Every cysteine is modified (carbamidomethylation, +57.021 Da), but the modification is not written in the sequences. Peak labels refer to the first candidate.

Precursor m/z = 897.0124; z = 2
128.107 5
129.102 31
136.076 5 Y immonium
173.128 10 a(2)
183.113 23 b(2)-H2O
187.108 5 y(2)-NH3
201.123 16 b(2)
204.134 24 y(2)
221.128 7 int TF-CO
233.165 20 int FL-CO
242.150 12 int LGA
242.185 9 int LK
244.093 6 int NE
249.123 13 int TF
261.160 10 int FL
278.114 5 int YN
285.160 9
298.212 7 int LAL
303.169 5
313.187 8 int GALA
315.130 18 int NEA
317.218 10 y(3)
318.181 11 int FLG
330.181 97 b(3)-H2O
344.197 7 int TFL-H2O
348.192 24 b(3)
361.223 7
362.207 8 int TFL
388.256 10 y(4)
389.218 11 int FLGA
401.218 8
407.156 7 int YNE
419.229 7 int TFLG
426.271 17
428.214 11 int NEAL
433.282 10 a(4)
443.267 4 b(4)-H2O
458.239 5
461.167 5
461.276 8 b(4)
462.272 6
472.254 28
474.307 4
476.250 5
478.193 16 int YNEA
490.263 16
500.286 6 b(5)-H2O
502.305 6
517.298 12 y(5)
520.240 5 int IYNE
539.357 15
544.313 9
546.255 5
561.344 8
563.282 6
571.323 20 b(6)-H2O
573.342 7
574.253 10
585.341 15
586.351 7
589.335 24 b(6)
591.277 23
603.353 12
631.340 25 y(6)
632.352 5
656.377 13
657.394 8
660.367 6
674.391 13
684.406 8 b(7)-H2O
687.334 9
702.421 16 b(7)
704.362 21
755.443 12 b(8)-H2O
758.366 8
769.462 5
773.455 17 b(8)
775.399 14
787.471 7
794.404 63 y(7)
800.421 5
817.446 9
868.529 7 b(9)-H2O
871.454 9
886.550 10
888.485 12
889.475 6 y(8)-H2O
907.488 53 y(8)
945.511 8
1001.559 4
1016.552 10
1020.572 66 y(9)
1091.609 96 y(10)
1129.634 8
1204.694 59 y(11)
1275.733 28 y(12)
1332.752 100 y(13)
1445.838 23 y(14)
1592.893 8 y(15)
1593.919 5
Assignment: VTFLGALALIYNEALKG [99%]
Modifications: none; Error: -1.8 ppm; Source protein: Protein S100-A6 (S100A6, P06703); Location: 74-90; Observed mass: 1792.010 Da

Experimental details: Sample species: Homo sapiens. Sample details: material: lung tissue; clinical group: lung adenocarcinoma tumor; method: nanoLC-MS/MS, Q Exactive Plus, data-dependent, label-free. Fragmentation was carried out by HCD.